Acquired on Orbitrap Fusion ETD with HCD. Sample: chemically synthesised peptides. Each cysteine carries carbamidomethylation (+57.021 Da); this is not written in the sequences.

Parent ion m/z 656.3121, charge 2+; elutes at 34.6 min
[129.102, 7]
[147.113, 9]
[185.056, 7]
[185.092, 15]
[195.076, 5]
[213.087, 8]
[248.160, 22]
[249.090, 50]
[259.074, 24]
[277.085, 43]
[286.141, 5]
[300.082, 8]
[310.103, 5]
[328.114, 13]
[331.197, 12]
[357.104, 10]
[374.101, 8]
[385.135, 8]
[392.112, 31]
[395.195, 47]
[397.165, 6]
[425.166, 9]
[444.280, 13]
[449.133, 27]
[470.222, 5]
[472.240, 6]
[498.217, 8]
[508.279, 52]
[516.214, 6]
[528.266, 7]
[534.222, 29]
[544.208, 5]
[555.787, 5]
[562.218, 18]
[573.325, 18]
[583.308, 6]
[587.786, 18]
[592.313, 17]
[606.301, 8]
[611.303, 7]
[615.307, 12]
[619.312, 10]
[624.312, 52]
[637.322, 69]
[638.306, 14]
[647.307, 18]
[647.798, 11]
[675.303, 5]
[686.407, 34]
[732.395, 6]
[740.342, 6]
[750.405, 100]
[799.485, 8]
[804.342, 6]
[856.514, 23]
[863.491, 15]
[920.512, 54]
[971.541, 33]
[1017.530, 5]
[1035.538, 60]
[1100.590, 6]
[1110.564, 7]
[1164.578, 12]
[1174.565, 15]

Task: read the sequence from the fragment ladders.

Given a precursor m/z of 656.3121 and a charge of 2+, the neutral mass equals 1310.610 Da.

y ions: C-terminus first, starting mass water plus a proton (19.018):
y1 147.113: +128.095 = K
y2 248.160: +101.047 = T
y3 395.195: +147.035 = M(+15.99)
y4 508.279: +113.084 = L/I
y5 637.322: +129.043 = E
y6 750.405: +113.083 = L/I
y7 863.491: +113.086 = L/I
y8 920.512: +57.021 = G
y9 1035.538: +115.026 = D
y10 1164.578: +129.040 = E
Delta mass, final y ion to intact peptide (MH+): 147.04 = M(+15.99)

The b ions, taken from the N-terminus, build up from a proton (1.007):
b2 277.085: +276.078 = possibly E + M(+15.99)
b3 392.112: +115.027 = D
b4 449.133: +57.021 = G
b5 562.218: +113.085 = L/I
b6 675.303: +113.085 = L/I
b7 804.342: +129.039 = E

The peptide M[Oxidation]EDGLLEIM[Oxidation]TK is the match, with a theoretical mass of 1310.610 Da. Telling L from I takes more than these masses.

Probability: 99%
Ion assignments:
  129.102 y1-H2O
  147.113 y1
  213.087 b2-CH4SO
  248.160 y2
  249.090 a2
  259.074 b2-H2O
  277.085 b2
  286.141 int. DGL
  328.114 b3-CH4SO
  331.197 y3-CH4SO
  374.101 b3-H2O
  385.135 b4-CH4SO
  392.112 b3
  395.195 y3
  444.280 y4-CH4SO
  449.133 b4
  498.217 b5-CH4SO
  508.279 y4
  534.222 a5
  544.208 b5-H2O
  562.218 b5
  573.325 y5-CH4SO
  611.303 b6-CH4SO
  619.312 y5-H2O
  624.312 p-CH4SO^2
  637.322 y5
  647.307 p-H2O^2
  647.798 p-NH3^2
  675.303 b6
  686.407 y6-CH4SO
  732.395 y6-H2O
  740.342 b7-CH4SO
  750.405 y6
  799.485 y7-CH4SO
  804.342 b7
  856.514 y8-CH4SO
  863.491 y7
  920.512 y8
  971.541 y9-CH4SO
  1017.530 y9-H2O
  1035.538 y9
  1100.590 y10-CH4SO
  1164.578 y10